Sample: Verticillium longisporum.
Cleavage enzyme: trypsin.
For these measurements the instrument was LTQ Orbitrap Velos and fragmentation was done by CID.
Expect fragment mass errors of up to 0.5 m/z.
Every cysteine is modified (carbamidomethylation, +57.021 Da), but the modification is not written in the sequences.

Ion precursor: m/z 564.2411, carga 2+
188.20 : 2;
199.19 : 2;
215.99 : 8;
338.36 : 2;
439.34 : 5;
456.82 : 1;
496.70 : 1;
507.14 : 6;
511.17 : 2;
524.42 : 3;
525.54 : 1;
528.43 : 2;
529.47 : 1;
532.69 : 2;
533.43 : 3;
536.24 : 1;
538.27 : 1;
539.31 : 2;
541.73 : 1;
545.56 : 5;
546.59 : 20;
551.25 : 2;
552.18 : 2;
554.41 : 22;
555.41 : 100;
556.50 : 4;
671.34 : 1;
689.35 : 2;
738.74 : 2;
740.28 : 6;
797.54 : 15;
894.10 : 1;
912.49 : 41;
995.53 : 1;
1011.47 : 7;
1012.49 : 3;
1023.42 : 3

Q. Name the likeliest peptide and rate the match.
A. {"NTDGWDTYR": "almost certain"}

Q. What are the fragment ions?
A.
- 215.99: b(2)
- 439.34: y(3)
- 554.41: y(4)
- 555.41: p-H2O^2
- 689.35: b(6)
- 740.28: y(5)
- 797.54: y(6)
- 912.49: y(7)

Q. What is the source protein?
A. galacturonan 1,4-alpha-galacturonidase (BN1723_010425, A0A0G4KXY9), residues 232 to 240 (not unique: other genes encoding it, 3).

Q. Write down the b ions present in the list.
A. b2 and b6.

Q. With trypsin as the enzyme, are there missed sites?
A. None present.

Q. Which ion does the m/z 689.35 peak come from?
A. m/z 689.35 is assigned as b(6), that is, the first 6 residues (NTDGWD), charge 1+.